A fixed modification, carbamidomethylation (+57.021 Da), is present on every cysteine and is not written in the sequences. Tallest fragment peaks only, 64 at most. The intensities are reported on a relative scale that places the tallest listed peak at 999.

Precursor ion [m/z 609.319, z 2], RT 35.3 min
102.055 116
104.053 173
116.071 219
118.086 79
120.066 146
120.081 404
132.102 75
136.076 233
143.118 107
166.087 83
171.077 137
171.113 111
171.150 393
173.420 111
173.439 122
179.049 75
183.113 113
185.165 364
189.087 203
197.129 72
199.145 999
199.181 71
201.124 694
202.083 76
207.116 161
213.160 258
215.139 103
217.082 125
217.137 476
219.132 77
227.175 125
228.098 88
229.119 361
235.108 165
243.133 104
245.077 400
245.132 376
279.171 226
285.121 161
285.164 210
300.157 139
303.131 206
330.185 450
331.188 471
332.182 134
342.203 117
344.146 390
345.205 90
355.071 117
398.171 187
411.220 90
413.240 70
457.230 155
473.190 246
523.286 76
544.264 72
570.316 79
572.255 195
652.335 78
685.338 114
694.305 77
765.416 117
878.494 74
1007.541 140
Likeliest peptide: DIDEVILVGGST, probability 99%
Chemical formula: C52H88N12O21
Calculated mass: 1216.6187 Da
Share of listed intensity explained: 25%
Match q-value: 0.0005
Observed mass: 1216.623 Da
Cleavage: one end was not made by the enzyme
What each peak is: 102.055 -> y1-H2O | 120.066 -> y1 | 189.087 -> y2-H2O | 201.124 -> a2 | 202.083 -> int GGS | 229.119 -> b2 | 303.131 -> y4-H2O | 342.203 -> int EVI | 344.146 -> b3 | 457.230 -> int IDEV | 473.190 -> b4 | 544.264 -> a5 | 572.255 -> b5 | 685.338 -> b6

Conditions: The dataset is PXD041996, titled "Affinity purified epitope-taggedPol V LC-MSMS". Organism of origin: Arabidopsis thaliana. The sample: strain: T87 cell line; material: cultured cells; genotype: stably expressing 3xFLAG-10xHis-NRPE1 and GFP; extract: anti-FLAG affinity purified Pol V complex; medium: JPL3 medium. The protease here was trypsin. Measured on Q Exactive (HCD).